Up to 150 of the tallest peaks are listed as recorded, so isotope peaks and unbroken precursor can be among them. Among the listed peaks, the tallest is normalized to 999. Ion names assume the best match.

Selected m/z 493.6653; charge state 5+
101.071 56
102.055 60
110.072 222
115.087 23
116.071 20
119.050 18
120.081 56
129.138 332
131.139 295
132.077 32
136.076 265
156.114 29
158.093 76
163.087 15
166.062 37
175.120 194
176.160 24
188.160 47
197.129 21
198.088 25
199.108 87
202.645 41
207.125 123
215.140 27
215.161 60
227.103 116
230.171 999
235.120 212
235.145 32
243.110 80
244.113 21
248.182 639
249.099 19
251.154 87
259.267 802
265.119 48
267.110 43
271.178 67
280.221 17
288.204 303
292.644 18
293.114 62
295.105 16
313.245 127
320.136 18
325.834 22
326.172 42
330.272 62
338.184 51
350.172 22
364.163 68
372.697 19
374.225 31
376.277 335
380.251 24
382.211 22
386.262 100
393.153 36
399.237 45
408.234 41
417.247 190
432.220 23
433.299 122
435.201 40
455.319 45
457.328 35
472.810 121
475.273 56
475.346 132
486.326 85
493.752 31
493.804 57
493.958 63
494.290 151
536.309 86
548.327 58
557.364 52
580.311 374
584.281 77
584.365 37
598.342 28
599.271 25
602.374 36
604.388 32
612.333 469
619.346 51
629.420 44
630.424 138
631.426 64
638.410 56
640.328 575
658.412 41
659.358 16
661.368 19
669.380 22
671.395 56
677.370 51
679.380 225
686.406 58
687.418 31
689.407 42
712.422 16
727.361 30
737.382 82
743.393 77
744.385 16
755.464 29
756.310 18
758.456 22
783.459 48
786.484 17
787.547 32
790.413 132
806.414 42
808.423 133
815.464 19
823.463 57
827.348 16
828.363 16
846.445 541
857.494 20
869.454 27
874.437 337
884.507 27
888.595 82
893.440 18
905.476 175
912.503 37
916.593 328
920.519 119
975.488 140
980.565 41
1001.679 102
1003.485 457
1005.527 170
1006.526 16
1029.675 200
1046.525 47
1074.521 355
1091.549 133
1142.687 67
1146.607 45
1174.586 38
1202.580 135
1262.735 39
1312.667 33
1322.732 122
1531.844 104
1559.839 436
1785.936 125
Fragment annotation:
175.120,y1
288.204,y2
417.247,y3
580.311,y4
679.380,y5
808.423,y6
905.476,y7
1262.735,y8
374.225,b2
640.328,b4
737.382,b5
874.437,b6
1003.485,b7
1074.521,b8
1202.580,b9
1559.839,b10
1785.936,b12
158.093,y1-NH3
271.178,y2-NH3
399.237,y3-H2O
661.368,y5-H2O
790.413,y6-H2O
475.273,a3
612.333,a4
846.445,a6
975.488,a7
1046.525,a8
1174.586,a9
1531.844,a10
326.172,int. PEV
364.163,int. EHP
435.201,int. PHEA
557.364,int. AQK(+229.16)
584.365,int. K(+229.16)PE
686.406,int. EAQK(+229.16)
712.422,int. QK(+229.16)PE
920.519,int. PHEAQK(+229.16)
101.071,imm. Q
102.055,imm. E
110.072,imm. H
136.076,imm. Y
230.171,cleaved tag
129.138,tag reporter
131.139,tag reporter
Proposed peptide: (+229.16)-GSEHPHEAQK(+229.16)PEVYELR
Match confidence: 0.99
Chemical formula: C103[13C]8H172N28[15N]2O33; Monoisotopic mass: 2463.2912 Da; Precursor mass error: -0.4 ppm; Explained intensity: 53%; Bonds covered: 14 of 16; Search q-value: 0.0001; Organism: Bacillus subtilis; Precursor neutral mass: 2463.290 Da; Residues whose order the peaks leave open: G1-S2, E3-H4

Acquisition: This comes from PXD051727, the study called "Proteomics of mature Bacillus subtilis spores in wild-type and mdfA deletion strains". Organism(s): Bacillus subtilis PY79. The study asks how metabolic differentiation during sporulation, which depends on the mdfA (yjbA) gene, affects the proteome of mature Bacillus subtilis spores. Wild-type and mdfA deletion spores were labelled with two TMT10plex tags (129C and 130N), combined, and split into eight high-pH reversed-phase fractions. Sample conditions: strain: PY79; material: mature spores; extract: high pH reversed-phase peptide fraction; fraction: 3. Digested with trypsin. Instrument: Orbitrap Fusion.